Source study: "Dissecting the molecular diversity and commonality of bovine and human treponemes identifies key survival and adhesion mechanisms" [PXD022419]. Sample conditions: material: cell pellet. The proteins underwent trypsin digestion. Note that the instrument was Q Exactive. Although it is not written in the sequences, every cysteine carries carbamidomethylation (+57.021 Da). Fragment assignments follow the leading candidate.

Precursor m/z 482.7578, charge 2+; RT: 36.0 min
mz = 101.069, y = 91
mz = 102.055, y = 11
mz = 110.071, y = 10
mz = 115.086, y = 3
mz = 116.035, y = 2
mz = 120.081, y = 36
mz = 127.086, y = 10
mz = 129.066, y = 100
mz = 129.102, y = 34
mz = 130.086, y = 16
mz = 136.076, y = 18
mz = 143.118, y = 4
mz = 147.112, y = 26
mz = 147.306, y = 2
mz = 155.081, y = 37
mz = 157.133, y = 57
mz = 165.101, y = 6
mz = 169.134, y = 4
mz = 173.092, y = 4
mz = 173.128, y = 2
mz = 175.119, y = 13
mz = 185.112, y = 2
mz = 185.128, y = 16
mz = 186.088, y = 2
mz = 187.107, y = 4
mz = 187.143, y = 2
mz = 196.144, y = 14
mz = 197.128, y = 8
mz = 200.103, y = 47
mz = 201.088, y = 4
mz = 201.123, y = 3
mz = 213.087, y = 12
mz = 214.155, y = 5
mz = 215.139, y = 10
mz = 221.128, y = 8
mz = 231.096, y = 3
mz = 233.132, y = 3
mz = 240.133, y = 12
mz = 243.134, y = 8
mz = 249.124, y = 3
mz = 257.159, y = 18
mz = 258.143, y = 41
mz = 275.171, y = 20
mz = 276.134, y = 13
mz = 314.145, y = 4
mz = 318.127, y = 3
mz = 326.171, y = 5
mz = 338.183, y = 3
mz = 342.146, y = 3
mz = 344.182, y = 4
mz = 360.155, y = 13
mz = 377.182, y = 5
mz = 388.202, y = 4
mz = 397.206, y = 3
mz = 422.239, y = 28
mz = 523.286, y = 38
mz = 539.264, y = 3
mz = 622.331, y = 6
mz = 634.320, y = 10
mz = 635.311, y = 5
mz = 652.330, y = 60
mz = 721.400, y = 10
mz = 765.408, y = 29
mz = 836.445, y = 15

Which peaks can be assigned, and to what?
147.112: y(1) +K, 275.171: y(2) +Q, 422.239: y(3) +F, 523.286: y(4) +T, 652.330: y(5) +E, 765.408: y(6) +L, 836.445: y(7) +A, 129.066: b(2) +GA, 200.103: b(3) +A, 129.102: y(1)-H2O, 130.086: y(1)-NH3, 257.159: y(2)-H2O, 258.143: y(2)-NH3, 634.320: y(5)-H2O, 157.133: internal-AL-CO, 185.128: internal-AL, 213.087: internal-ET-H2O, 215.139: internal-LE-CO, 221.128: internal-TF-CO, 231.096: internal-ET, 243.134: internal-LE, 249.124: internal-TF, 276.134: internal-FQ, 326.171: internal-LET-H2O, 344.182: internal-LET, 377.182: internal-TFQ, 102.055: imm. E, 120.081: imm. F

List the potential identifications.
GAALETFQK (prob. 99%)

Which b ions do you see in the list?
b2 and b3.

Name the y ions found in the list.
y1, y2, y3, y4, y5, y6 and y7.